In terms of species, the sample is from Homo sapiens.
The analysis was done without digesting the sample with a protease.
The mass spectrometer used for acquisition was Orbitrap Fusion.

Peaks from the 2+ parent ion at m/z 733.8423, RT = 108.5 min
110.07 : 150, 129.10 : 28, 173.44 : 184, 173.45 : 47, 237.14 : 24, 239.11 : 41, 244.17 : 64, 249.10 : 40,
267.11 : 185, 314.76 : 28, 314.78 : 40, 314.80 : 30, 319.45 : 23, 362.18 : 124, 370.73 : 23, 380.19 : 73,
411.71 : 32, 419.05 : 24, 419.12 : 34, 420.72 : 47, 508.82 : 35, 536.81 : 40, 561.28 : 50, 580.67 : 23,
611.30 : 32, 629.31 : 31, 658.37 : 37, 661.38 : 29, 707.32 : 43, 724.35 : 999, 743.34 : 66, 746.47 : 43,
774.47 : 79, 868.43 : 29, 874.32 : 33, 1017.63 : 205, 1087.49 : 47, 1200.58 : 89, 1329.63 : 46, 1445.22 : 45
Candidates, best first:
1. HEIFTDPRTMGY, very likely
Calculated mass: 1465.6660 Da; Intensity explained: 59%; Backbone bonds with an ion: 4 of 11; Protein: Phosphomannomutase 2 (PMM2, O15305); Position in protein: 218-229; Organism: Homo sapiens
Marked peaks: y6 724.35 | b2 267.11 | H immonium 110.07 | b3-H2O 362.18 | y10 1200.58 | b3 380.19 | b6 743.34 | y9 1087.49 | y11 1329.63 | y6-NH3 707.32 | a2 239.11 | b2-H2O 249.10